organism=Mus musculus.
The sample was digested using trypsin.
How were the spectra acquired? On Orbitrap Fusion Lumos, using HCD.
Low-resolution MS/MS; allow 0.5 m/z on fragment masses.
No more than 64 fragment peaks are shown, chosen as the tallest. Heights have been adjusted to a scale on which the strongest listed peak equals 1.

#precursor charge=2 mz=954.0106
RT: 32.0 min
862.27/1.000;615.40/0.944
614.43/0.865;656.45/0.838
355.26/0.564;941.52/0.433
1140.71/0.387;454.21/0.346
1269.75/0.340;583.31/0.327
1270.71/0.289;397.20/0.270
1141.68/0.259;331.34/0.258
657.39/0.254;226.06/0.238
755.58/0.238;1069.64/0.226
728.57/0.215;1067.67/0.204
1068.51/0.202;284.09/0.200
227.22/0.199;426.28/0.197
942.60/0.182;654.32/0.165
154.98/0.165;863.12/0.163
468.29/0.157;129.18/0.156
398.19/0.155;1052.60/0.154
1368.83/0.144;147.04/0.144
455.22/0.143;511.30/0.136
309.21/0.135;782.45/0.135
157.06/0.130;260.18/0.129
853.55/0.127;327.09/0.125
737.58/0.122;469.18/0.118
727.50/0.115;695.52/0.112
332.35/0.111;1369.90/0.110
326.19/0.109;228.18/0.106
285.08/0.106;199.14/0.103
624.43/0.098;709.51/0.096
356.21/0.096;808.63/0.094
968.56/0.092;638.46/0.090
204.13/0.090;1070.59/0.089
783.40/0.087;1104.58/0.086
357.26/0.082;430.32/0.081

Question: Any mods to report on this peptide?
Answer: No, none.

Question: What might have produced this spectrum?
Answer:
#1 ALPGAEVEAQGEVPEVALK - 99%

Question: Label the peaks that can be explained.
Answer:
* 129.18 = y1-H2O
* 147.04 = y1
* 260.18 = y2
* 331.34 = y3
* 430.32 = y4
* 511.30 = a6
* 638.46 = b7
* 656.45 = y6
* 657.39 = y6 iso1
* 755.58 = y7
* 862.27 = y17^2
* 941.52 = y9
* 942.60 = y9 iso1
* 1052.60 = y10-NH3
* 1069.64 = y10
* 1070.59 = y10 iso1
* 1140.71 = y11
* 1141.68 = y11 iso1
* 1269.75 = y12
* 1270.71 = y12 iso1
* 1368.83 = y13
* 1369.90 = y13 iso1

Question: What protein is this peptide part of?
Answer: Periaxin (Prx, O55103), residues 338 to 356.

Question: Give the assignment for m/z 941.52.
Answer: The annotation at m/z 941.52 is y9, which stands for the last 9 residues (GEVPEVALK), charge 1+.

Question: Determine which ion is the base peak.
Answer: The peak at m/z 862.27 is the ion y17^2, which here means the last 17 residues (PGAEVEAQGEVPEVALK), charge 2+.

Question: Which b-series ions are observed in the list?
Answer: b7.